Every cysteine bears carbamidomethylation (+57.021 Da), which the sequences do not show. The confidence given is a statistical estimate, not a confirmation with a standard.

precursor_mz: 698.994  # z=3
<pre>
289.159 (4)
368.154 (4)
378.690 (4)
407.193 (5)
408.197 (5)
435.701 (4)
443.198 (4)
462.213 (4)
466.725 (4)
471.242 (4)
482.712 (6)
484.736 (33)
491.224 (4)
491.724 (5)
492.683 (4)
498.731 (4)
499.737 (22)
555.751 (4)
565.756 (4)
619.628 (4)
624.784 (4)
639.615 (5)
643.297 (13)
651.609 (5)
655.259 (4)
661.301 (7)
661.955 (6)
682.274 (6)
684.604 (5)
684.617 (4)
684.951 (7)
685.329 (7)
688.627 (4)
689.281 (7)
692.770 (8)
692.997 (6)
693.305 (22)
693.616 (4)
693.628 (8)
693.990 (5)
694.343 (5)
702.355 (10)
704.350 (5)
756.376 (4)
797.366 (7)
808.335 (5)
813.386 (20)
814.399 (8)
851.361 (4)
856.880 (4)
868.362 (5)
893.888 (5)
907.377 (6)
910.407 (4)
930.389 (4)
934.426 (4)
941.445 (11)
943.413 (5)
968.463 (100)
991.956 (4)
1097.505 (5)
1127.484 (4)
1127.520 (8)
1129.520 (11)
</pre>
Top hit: LPVCSQQQGEPDLTEHEK
Reliability: 90%
Modifications: only the fixed ones
Molecular formula: C87H139N25O33S
Explained intensity: 48%
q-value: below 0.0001
Organism: Homo sapiens
Residues the ladder does not order: P2-Q6, P11-D12, T14-H16, E17-K18
Matched peaks: y(8) (968.463); y(8)^2 (484.736); parent-17^3 (693.305); b(7) (813.386); y(5) (643.297); b(8) (941.445); b(10) (1127.520); y(17)^3 (661.301); b(6) (685.329); parent-18^3 (692.997); y(9) (1097.505); y(6) (756.376); b(16)^2 (910.407); int TEH (368.154); y(6)^2 (378.690)

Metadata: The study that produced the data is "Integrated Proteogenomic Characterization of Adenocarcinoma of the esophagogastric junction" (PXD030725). The specimen is from Homo sapiens. Conditions of this sample: material: esophagogastric junction tissue. Proteins were digested with trypsin. The peptides were measured on autoflex.